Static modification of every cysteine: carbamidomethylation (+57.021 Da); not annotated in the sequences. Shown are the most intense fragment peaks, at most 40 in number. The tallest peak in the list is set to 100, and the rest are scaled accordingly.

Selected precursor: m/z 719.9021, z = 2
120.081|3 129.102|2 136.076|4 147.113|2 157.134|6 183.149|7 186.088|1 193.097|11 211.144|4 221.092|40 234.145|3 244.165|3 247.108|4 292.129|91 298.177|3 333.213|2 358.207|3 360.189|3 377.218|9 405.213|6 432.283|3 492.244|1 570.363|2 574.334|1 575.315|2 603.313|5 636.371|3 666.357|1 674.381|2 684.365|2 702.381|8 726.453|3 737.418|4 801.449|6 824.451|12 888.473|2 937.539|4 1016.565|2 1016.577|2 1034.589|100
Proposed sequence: GYAIPLSTGFVVSK
Assignment confidence: 0.99
PTMs: none; Elemental formula: C68H107N15O19; Calculated mass: 1437.7868 Da; Intensity explained: 89%; Bond coverage: 11 of 13; Order not fixed by the main ion series: G1-Y2, G9-F10
Fragment ions:
147.113 → y_1 +K
234.145 → y_2 +S
333.213 → y_3 +V
432.283 → y_4 +V
636.371 → y_6 +GF
737.418 → y_7 +T
824.451 → y_8 +S
937.539 → y_9 +L
1034.589 → y_10 +P
574.334 → y_11++ +I
221.092 → b_2 +GY
292.129 → b_3 +A
405.213 → b_4 +I
702.381 → b_7 +PLS
129.102 → y_1-H2O
1016.577 → y_10-H2O
684.365 → b_7-H2O
193.097 → a_2
377.218 → a_4
183.149 → IP-CO internal
211.144 → IP internal
298.177 → PLS internal
603.313 → PLSTGF internal
120.081 → immonium F
136.076 → immonium Y

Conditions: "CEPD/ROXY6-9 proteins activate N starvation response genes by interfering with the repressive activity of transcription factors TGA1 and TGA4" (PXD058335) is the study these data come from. Sample source (organism): Arabidopsis thaliana. Recorded for this sample: strain: Col-0; material: root; treatment: biotin 150 µM, 1 h; extract: streptavidin pull-down of biotinylated proteins. Digestion: trypsin. MS/MS acquired on Q Exactive HF. Note that fragments of known charge are reported as if singly charged.